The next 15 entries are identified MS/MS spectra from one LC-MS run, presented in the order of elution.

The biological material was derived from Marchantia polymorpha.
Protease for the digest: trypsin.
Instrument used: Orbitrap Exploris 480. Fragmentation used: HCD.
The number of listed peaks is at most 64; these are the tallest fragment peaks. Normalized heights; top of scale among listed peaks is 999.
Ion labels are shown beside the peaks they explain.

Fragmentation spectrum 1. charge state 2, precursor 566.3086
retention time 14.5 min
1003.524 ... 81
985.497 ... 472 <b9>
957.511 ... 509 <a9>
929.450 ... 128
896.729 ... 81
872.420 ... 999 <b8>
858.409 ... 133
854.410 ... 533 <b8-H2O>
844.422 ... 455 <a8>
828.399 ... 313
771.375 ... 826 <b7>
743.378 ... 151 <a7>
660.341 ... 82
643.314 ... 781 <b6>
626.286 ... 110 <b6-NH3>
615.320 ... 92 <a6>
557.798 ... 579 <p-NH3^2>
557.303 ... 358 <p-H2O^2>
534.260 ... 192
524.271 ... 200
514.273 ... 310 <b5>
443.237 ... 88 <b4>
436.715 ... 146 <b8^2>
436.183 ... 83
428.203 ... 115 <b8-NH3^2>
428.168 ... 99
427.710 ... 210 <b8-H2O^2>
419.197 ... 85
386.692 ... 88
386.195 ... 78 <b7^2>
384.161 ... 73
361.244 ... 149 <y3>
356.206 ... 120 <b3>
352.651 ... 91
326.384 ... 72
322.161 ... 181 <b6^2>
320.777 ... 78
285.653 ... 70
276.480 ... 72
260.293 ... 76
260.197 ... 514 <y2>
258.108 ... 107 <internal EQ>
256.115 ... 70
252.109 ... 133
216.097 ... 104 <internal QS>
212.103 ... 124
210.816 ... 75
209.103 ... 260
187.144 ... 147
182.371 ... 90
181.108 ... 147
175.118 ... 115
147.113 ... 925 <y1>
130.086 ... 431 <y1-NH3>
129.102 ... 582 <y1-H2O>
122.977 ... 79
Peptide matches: {"RAQSAEQTLK": "99%"}
Modifications: none | Precursor mass error: -1.5 ppm | Observed mass: 1130.603 Da

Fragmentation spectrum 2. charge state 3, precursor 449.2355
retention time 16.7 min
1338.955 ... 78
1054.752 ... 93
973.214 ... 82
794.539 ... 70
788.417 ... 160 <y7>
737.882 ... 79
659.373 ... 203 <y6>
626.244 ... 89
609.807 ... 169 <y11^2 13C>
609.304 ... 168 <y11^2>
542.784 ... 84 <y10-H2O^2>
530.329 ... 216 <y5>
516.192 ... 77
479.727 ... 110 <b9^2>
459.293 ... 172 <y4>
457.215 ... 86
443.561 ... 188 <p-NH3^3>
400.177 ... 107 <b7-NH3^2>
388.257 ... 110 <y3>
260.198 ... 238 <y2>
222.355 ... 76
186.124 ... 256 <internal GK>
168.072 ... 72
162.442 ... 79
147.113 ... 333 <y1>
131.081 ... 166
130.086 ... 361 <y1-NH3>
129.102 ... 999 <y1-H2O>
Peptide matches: {"KDEGKEEAAQLK": "99%"}
Modifications: none | Precursor mass error: -2.8 ppm | Protein: HTH TFE/IIEalpha-type domain-containing protein (AXG93_3891s1170, A0A176WMA8) | Observed mass: 1344.685 Da

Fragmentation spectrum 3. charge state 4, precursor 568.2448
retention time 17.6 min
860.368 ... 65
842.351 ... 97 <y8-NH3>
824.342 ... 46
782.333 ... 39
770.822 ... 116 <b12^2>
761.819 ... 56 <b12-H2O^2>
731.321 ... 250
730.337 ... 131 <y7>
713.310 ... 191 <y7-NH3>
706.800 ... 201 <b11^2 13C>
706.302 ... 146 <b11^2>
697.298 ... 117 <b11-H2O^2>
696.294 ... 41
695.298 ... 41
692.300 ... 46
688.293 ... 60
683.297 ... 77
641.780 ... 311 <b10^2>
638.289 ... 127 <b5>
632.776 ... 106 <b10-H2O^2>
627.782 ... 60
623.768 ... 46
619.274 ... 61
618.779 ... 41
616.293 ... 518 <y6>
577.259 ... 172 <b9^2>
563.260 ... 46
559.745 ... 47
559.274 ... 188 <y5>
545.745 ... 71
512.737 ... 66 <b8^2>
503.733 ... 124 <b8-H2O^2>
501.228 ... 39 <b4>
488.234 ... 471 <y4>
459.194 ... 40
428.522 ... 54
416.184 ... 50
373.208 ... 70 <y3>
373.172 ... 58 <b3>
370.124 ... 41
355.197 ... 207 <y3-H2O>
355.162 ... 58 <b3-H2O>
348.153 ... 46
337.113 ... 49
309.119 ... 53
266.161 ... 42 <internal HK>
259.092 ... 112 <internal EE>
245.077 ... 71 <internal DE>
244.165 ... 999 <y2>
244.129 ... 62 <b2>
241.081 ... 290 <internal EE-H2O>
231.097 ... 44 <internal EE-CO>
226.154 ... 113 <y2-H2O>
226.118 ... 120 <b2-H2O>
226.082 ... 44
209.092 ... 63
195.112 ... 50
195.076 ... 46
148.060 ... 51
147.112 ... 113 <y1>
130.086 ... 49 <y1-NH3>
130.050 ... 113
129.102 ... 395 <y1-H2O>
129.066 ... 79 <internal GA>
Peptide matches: {"DKEQHKEEEEEENGADEPK": "99%"}
Modifications: none | Precursor mass error: -5.2 ppm | Observed mass: 2268.950 Da

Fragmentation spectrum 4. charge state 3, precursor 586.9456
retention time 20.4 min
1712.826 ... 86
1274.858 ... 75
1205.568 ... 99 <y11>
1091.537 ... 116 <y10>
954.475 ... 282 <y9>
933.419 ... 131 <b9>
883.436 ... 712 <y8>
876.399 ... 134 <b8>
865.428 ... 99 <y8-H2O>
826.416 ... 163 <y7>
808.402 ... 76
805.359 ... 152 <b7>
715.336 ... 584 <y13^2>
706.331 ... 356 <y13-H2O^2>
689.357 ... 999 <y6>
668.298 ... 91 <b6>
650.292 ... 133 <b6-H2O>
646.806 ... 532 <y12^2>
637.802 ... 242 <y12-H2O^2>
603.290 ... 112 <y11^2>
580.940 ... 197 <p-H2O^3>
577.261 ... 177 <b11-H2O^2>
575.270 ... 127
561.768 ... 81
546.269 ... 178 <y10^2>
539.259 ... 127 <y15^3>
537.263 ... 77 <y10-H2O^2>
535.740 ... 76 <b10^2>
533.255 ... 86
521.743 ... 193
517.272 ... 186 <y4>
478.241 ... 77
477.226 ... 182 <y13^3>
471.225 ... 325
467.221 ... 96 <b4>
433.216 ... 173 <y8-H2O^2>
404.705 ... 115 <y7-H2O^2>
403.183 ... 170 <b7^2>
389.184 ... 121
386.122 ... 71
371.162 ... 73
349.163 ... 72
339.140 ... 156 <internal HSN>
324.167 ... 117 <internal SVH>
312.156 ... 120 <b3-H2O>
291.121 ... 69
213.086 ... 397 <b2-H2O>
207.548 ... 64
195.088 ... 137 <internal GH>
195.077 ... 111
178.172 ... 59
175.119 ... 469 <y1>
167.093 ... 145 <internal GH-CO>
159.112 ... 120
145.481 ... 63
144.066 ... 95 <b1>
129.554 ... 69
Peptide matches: {"[Acetyl]-TSVHSNHAGHTAINDR": "99%"}
Modifications: acetylation on the N-terminus | Precursor mass error: -2.5 ppm | Protein: t-SNARE coiled-coil homology domain-containing protein (Mp_7g06700, A0AAF6BWV0) | Observed mass: 1757.815 Da

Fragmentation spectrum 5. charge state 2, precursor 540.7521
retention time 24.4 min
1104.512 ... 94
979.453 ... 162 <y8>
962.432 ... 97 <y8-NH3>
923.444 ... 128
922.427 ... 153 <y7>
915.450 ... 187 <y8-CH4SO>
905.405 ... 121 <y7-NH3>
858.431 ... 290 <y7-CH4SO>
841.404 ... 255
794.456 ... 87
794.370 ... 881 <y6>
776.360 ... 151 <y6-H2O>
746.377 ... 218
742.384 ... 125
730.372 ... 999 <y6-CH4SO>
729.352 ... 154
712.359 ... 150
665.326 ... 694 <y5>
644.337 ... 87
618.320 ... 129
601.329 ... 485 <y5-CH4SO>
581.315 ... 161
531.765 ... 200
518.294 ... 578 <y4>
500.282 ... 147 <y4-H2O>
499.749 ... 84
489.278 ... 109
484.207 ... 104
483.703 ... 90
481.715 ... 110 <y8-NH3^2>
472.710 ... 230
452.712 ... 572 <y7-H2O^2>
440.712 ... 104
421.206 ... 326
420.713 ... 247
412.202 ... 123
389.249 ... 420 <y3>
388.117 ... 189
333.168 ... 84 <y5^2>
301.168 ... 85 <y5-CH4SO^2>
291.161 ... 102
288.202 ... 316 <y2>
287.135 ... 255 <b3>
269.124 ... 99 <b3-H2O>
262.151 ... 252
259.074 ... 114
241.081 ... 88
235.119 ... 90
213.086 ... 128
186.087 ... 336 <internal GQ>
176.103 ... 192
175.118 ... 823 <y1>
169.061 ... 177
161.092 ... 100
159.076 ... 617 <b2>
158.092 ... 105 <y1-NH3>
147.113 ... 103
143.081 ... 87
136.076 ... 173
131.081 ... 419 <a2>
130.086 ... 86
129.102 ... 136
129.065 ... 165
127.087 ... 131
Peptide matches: {"TGQEM[Oxidation]ETLR": "99%"}
Modifications: oxidation on M5 | Precursor mass error: -1.9 ppm | Protein: Uncharacterized protein (AXG93_104s1000, A0A176WR11) | Observed mass: 1079.490 Da

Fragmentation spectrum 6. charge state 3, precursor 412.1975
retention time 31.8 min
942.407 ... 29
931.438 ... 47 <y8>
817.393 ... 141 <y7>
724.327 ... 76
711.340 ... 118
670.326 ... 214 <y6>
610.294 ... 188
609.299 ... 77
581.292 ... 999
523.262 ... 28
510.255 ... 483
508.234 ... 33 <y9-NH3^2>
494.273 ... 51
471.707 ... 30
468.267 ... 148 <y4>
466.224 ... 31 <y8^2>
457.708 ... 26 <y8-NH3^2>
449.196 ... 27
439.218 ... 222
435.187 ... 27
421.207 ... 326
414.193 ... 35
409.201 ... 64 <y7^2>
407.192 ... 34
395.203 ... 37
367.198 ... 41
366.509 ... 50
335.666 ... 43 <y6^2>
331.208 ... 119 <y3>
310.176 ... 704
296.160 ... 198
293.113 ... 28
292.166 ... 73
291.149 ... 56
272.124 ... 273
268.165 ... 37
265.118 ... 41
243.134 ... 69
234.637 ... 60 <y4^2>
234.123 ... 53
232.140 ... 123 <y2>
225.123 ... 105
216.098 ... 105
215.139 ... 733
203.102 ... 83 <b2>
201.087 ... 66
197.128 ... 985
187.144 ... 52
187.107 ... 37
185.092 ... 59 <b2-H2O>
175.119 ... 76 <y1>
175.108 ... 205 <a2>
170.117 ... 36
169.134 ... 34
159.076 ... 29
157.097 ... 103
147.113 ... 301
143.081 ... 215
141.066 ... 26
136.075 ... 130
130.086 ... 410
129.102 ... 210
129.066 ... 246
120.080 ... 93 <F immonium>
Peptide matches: {"TTTNFSDHVGR": "99%"}
Modifications: none | Precursor mass error: -2.5 ppm | Protein: Uncharacterized protein (AXG93_731s1190, A0A176VRU2) | Observed mass: 1233.571 Da

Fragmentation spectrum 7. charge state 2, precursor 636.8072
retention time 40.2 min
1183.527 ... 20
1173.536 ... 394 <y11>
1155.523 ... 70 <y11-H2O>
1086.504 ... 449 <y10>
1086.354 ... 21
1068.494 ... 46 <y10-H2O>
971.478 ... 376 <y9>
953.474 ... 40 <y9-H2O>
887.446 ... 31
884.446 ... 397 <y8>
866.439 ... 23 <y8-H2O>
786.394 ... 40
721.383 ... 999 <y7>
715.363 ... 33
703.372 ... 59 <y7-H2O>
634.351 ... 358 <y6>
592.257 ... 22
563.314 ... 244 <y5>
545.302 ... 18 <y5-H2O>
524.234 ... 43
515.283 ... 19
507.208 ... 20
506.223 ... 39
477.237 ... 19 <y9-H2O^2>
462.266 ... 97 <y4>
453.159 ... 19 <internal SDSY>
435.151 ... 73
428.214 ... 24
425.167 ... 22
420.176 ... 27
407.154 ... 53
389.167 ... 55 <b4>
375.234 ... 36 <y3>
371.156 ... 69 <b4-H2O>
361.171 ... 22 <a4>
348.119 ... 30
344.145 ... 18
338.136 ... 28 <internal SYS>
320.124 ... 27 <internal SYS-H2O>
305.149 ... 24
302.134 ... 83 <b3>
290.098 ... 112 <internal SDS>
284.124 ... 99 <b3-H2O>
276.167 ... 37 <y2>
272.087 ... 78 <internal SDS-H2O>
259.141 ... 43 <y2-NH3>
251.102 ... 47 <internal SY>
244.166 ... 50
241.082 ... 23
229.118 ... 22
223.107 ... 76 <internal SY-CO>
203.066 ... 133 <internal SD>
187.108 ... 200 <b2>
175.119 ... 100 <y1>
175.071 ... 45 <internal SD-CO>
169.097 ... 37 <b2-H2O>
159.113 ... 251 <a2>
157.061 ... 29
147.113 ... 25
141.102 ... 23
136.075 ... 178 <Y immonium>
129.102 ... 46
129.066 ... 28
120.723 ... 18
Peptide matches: {"VSDSYSATSVTR": "99%"}
Modifications: none | Precursor mass error: +0.4 ppm | Observed mass: 1271.600 Da

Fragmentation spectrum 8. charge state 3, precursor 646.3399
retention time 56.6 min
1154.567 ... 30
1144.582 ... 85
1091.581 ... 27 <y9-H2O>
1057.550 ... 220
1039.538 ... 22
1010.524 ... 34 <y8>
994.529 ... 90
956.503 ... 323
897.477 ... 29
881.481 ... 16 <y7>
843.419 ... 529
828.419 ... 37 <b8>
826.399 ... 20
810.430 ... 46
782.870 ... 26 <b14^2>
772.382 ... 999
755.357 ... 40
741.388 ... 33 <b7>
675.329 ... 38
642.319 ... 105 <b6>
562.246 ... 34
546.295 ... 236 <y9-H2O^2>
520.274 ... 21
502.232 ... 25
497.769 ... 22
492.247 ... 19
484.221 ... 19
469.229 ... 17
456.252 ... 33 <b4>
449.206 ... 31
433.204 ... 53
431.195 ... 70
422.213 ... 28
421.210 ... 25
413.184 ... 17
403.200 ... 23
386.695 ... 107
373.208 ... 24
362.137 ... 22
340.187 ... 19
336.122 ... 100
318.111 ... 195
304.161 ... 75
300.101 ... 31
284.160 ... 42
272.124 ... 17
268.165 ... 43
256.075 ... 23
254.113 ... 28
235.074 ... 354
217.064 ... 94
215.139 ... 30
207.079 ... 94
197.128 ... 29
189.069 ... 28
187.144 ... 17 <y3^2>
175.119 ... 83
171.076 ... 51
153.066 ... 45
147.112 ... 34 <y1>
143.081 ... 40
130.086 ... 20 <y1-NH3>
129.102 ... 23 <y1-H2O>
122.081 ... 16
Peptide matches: {"RLADADVSVEEQHNLLK": "90%"}
Modifications: none | Precursor mass error: -1.8 ppm | Observed mass: 1935.998 Da
Probably mixed in: M[Oxidation]STLAPLEEER (2+), giving y1 175.119, b2 235.074, y2 304.161, b3 336.122, y3 433.204, b4 449.206, y4 562.246, y5 675.329, y6 772.382, y7 843.419, y8 956.503, y9 1057.550, y10 1144.582

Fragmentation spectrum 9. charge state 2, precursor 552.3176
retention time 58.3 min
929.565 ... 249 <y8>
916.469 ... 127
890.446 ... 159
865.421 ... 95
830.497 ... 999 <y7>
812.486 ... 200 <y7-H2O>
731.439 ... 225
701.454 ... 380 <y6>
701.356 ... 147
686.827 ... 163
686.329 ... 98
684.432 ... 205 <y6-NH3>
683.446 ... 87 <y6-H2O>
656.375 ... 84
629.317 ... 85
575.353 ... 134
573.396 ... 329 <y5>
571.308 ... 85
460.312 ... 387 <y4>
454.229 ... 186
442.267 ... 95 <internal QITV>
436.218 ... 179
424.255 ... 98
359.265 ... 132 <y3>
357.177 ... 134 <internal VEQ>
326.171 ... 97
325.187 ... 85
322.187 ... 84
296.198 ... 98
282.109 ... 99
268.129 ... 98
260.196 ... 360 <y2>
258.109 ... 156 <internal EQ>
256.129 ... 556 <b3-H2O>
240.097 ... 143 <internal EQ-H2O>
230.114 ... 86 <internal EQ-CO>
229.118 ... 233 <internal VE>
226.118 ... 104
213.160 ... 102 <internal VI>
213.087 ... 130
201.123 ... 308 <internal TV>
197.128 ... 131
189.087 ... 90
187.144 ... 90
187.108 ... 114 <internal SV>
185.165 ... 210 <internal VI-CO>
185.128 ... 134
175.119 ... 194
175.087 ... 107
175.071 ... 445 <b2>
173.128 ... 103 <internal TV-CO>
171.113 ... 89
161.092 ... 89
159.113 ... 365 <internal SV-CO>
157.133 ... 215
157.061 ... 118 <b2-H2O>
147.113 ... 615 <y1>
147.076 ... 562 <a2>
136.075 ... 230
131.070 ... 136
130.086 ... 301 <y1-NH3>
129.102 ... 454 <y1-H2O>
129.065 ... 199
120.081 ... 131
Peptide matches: {"SSVEQITVIK": "99%"}
Modifications: none | Precursor mass error: -2.5 ppm | Protein: Disease resistance R13L4/SHOC-2-like LRR domain-containing protein (AXG93_4332s1140, A0A176W2D5) | Observed mass: 1102.621 Da

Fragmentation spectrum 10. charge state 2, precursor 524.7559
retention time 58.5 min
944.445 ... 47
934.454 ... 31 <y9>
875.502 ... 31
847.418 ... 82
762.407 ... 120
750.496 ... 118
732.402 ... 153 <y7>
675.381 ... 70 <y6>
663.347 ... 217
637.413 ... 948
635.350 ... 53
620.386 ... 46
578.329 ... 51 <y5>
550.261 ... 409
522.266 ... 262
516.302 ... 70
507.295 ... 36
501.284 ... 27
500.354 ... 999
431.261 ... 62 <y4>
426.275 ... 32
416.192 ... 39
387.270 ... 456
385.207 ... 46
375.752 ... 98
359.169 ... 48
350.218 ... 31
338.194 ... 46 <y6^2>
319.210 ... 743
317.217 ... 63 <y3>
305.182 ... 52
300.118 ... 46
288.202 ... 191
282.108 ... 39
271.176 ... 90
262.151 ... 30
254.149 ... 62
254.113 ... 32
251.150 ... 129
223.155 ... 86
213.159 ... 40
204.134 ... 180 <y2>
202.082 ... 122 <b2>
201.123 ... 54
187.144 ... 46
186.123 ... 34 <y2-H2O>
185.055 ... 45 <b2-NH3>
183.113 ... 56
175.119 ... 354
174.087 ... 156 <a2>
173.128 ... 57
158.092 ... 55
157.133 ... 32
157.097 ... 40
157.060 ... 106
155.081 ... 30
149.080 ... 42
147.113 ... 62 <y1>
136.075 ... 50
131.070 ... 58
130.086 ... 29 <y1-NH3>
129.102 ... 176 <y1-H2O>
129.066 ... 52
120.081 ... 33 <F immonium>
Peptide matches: {"NSDGPFNIGK": "90%"}
Modifications: none | Precursor mass error: -1.2 ppm | Protein: Uncharacterized protein (AXG93_223s1080, A0A176W730) | Observed mass: 1047.497 Da

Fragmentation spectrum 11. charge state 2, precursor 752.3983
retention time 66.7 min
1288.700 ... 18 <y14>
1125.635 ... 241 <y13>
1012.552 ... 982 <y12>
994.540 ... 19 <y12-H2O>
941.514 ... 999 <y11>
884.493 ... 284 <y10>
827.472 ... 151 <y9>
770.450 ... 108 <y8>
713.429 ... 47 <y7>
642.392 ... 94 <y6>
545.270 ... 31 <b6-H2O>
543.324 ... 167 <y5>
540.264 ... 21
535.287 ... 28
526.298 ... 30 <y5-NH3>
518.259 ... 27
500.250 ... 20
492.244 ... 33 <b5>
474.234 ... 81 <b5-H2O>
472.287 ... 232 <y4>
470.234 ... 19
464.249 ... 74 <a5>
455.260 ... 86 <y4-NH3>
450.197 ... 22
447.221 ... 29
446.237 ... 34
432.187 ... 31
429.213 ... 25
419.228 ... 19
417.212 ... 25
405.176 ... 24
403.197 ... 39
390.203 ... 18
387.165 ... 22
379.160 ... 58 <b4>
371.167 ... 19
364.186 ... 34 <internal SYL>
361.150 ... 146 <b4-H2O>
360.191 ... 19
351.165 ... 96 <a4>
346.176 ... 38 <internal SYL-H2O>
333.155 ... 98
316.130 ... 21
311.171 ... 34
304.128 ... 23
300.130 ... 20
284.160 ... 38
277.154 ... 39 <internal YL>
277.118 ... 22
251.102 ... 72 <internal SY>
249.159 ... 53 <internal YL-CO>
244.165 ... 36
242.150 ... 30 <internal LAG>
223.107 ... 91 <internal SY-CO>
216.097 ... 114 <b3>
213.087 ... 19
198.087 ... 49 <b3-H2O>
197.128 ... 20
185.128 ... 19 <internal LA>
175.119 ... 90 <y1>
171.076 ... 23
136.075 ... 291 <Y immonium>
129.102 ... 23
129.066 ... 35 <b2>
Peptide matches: {"GASYLAGGGGAVAPSIR": "99%"}
Modifications: none | Precursor mass error: -1.4 ppm | Observed mass: 1502.782 Da

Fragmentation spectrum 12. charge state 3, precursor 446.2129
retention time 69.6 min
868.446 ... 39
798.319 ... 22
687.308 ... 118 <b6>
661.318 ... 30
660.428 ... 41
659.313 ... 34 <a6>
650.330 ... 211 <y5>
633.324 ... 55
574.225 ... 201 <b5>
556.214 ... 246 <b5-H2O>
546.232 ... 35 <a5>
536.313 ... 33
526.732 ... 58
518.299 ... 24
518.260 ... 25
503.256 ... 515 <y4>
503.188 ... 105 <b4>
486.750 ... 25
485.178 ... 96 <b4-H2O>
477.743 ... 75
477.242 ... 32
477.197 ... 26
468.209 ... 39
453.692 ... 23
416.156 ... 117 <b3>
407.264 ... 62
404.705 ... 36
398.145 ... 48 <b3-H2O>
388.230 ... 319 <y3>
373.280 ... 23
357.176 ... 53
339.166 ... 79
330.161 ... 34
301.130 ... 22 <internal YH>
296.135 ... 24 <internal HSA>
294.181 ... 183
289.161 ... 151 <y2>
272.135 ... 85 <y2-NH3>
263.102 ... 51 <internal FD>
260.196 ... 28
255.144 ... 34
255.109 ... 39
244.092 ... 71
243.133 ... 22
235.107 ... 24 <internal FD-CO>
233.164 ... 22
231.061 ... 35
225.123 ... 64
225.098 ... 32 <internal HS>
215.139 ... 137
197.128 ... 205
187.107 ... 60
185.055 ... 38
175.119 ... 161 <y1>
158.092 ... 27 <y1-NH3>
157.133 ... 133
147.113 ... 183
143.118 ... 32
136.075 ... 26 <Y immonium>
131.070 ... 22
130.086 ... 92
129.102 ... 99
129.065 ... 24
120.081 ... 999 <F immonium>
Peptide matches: {"DYHSALFDVNR": "99%"}
Modifications: none | Precursor mass error: -2.9 ppm | Protein: Uncharacterized protein (AXG93_285s1480, A0A176VRK3) | Observed mass: 1335.617 Da

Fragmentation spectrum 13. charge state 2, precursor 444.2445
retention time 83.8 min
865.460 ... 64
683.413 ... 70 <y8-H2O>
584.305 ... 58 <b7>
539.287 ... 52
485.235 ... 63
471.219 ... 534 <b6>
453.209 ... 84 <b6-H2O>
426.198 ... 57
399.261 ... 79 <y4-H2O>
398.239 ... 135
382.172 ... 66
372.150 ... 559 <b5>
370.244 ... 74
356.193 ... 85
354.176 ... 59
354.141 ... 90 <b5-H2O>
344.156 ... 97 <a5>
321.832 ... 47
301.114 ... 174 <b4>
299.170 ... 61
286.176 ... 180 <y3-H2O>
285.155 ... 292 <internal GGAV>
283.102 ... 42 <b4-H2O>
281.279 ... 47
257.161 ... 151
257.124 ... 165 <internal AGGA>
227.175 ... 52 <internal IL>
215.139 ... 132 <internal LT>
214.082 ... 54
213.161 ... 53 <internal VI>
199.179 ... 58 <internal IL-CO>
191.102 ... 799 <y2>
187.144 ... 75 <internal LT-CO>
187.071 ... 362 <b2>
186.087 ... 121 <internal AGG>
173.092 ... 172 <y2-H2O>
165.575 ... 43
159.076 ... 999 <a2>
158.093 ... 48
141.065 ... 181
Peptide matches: {"DAGGAVILTA": "99%"}
Modifications: none | Precursor mass error: -1.7 ppm | Observed mass: 886.474 Da

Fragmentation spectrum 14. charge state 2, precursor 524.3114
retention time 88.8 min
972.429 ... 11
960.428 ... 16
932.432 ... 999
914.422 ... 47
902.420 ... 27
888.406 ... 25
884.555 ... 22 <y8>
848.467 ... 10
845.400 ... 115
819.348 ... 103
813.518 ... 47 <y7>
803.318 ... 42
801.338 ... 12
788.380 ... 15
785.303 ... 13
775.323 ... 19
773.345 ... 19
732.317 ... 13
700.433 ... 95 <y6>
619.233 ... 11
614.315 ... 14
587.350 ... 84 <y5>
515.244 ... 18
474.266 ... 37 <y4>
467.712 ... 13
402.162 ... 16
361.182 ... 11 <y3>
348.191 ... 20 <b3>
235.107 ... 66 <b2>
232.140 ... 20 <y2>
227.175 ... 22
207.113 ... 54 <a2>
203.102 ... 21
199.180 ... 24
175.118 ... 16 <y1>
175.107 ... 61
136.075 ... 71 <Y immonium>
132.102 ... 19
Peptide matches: {"YAIILLEGR": "99%"}
Modifications: none | Precursor mass error: -4.0 ppm | Protein: Uncharacterized protein (AXG93_3384s1030, A0A176WEW8) | Observed mass: 1046.608 Da

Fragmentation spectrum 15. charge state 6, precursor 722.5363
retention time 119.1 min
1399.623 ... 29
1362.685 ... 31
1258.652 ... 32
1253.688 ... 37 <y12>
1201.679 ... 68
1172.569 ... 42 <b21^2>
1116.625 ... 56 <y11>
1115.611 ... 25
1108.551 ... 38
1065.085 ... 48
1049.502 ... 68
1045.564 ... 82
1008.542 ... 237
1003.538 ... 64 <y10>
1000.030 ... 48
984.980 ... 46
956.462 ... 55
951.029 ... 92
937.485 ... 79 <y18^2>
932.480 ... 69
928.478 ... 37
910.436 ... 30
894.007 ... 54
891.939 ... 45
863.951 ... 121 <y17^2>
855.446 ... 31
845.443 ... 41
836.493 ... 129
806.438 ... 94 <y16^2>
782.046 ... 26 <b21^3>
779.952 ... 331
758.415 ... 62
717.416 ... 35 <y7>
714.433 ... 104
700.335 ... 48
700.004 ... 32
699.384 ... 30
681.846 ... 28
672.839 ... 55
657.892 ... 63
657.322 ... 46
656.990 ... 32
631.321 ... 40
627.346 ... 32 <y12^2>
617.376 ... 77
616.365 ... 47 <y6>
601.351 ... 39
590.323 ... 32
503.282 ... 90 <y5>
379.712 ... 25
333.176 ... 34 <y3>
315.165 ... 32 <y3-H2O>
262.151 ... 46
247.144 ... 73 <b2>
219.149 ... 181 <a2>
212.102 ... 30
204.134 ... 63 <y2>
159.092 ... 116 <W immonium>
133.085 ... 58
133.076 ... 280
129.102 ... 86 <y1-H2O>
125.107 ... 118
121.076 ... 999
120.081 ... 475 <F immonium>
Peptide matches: {"VFWGVEVKPGKPHTHSPSEDELFDGSTLHLSQATLGLEGK": "90%"}
Modifications: none | Precursor mass error: +0.8 ppm | Protein: FK506-binding protein (Mp_5g18010, A0AAF6BJJ2) | Observed mass: 4329.174 Da